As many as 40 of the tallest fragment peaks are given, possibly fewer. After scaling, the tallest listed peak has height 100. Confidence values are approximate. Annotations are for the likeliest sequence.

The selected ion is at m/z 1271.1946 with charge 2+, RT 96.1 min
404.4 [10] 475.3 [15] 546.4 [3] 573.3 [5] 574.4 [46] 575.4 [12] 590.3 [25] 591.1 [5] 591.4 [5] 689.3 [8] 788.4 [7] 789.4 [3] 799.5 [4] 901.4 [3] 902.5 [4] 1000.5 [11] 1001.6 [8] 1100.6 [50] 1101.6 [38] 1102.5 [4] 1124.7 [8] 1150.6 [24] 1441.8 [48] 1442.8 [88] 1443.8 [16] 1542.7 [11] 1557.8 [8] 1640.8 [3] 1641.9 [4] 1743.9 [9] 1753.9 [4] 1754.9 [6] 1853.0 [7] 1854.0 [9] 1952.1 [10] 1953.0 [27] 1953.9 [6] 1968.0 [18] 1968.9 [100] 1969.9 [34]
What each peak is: 590.3 y6, 689.3 y7 +V, 788.4 y8 +V, 901.4 y9 +I, 1000.5 y10 +V, 1441.8 y15, 1968.0 y20, 404.4 b1 +[TMTpro]-V, 475.3 b2 +A, 574.4 b3 +V, 799.5 b6 +PGA, 1100.6 b8 +WD, 1640.8 b14, 1753.9 b15 +I, 1952.1 b17 +VV, 573.3 y6-NH3, 1854.0 y19-NH3, 546.4 a3, 575.4 b3 iso1, 591.1 y6 iso1, 789.4 y8 iso1, 1001.6 y10 iso1, 1101.6 b8 iso1, 1641.9 b14 iso1
Putative IDs:
* [TMTpro]-VAVPGAWDPSAADVIVVPGGGFR - highly likely, 90%
Molecular formula: C111[13C]7H182N28[15N]2O32 | Calculated monoisotopic mass: 2540.3712 Da | Precursor error: +1.4 ppm | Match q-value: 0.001 | Source protein: ThiJ/PfpI family protein (KY5_7926c, A0A291QN69) | Taxon: Streptomyces formicae | Neutral mass: 2540.375 Da | Specificity: one end was not made by the enzyme

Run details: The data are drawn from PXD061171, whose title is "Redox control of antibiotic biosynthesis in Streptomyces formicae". The material is from Streptomyces formicae. The sample: material: whole-cell biomass; medium: SFM agar; time: 5 days growth. The digestion used trypsin. Data were collected with CID fragmentation on Orbitrap Eclipse. Low-resolution MS/MS; allow 0.5 m/z on fragment masses.